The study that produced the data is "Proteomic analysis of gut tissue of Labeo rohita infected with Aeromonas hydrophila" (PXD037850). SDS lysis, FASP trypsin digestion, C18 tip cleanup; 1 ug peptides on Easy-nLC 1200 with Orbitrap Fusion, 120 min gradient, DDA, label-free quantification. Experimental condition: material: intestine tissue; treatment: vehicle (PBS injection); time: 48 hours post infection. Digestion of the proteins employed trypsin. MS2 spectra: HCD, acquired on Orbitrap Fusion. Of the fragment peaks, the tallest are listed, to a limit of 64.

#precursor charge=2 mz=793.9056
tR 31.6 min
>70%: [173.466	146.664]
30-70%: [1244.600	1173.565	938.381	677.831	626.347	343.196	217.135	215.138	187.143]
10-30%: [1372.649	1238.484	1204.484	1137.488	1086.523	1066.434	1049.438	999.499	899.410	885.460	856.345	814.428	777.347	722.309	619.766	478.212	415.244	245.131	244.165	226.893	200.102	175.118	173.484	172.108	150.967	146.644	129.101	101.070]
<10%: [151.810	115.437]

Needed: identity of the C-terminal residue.
K, lysine.

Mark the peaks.
1173.565,y12+
187.143,a2+
1244.600,y13+
626.347,y6+
215.138,b2+
343.196,b3+
677.831,y14-H2O++
1086.523,y11+
244.165,y2+
101.070,immonium Q
1372.649,y14+
814.428,y8+
885.460,y9+
999.499,y10+
129.101,y1-H2O+

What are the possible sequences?
TIQASSNASTPSPTPK (secure, 99%)

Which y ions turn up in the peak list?
y2, y6, y8, y9, y10, y11, y12, y13 and y14.

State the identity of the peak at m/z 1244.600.
Identity of m/z 1244.600: y13+ - the last 13 residues (ASSNASTPSPTPK), charge 1+.

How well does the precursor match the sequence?
Using the theoretical m/z of 793.9047, one obtains an error of +1.2 ppm.